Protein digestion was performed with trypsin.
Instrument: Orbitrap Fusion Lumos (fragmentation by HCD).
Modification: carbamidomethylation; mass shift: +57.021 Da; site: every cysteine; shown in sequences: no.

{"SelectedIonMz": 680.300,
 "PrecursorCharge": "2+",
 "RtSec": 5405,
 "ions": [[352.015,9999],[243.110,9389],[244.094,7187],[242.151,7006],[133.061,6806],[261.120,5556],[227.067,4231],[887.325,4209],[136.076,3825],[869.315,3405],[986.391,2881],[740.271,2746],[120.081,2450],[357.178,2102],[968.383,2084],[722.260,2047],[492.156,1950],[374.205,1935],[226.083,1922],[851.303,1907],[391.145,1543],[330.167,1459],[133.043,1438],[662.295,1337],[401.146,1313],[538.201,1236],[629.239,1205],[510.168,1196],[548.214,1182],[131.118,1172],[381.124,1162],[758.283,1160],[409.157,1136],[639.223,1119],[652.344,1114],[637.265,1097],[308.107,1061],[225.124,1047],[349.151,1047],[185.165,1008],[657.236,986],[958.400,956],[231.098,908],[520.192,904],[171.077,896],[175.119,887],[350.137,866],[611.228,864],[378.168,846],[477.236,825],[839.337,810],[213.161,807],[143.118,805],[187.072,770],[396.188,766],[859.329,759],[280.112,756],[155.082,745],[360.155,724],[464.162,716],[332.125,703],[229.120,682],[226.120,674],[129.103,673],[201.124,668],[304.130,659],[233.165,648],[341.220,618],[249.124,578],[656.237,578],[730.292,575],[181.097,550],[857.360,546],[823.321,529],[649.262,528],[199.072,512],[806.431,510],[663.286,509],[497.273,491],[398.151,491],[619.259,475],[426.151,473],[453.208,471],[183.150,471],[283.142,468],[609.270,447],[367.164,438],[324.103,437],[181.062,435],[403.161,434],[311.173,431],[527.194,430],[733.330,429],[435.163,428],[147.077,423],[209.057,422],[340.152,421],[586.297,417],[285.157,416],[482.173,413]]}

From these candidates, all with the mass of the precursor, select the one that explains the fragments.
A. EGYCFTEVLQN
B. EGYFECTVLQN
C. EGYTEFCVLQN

Choice A, EGYCFTEVLQN.

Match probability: 99%
Peak annotations: 133.061 y1, 261.120 y2, 374.205 y3, 187.072 b2, 350.137 b3, 510.168 b4, 657.236 b5, 758.283 b6, 887.325 b7, 986.391 b8, 243.110 y2-18, 244.094 y2-17, 357.178 y3-17, 332.125 b3-18, 492.156 b4-18, 639.223 b5-18, 740.271 b6-18, 869.315 b7-18, 968.383 b8-18, 482.173 a4, 629.239 a5, 730.292 a6, 859.329 a7, 958.400 a8, 330.167 int(TEV), 341.220 int(VLQ), 360.155 int(FTE-18), 378.168 int(FTE), 381.124 int(GYC), 391.145 int(CFT-18), 409.157 int(CFT), 477.236 int(FTEV), 538.201 int(CFTE), 120.081 Imm-F, 133.043 Imm-C(cam), 136.076 Imm-Y